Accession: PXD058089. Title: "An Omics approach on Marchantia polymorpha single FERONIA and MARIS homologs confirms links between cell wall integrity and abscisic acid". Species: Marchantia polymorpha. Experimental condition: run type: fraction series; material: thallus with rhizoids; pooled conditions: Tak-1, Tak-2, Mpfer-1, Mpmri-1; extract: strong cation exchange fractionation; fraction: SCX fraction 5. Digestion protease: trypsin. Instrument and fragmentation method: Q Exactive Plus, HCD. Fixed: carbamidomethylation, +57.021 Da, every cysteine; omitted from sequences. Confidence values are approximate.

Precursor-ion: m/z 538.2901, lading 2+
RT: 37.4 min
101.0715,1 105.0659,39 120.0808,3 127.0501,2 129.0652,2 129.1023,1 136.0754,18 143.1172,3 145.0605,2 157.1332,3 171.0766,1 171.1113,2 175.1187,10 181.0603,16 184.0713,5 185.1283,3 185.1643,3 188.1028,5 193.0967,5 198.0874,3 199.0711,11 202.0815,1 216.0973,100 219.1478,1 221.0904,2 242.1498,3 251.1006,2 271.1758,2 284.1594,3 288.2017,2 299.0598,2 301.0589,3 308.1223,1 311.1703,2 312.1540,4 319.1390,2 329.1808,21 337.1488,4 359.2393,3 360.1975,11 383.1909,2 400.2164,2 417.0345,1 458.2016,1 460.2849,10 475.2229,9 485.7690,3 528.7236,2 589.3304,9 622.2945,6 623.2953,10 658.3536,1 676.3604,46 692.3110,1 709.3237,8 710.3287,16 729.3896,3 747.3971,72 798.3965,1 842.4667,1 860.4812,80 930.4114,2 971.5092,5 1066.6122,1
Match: SQLASETALR (99%)
Elemental formula: C44H78N14O17; Calculated mass: 1074.5669 Da; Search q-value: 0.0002; Measured neutral mass: 1074.566 Da; Residues whose order the peaks leave open: S1-Q2
Matched peaks: Imm-Q 101.0715; internal-LA-CO 157.1332; y1 175.1187; internal-LA 185.1283; a2 188.1028; b2-H2O 198.0874; b2-NH3 199.0711; b2 216.0973; internal-QL 242.1498; y2-NH3 271.1758; y2 288.2017; b3-H2O 311.1703; b3-NH3 312.1540; b3 329.1808; y3 359.2393; b4-NH3 383.1909; b4 400.2164; y4 460.2849; y9-H2O++ 485.7690; y5 589.3304; y6-H2O 658.3536; y6 676.3604; y7-H2O 729.3896; y7 747.3971; y8-H2O 842.4667; y8 860.4812; y9-NH3 971.5092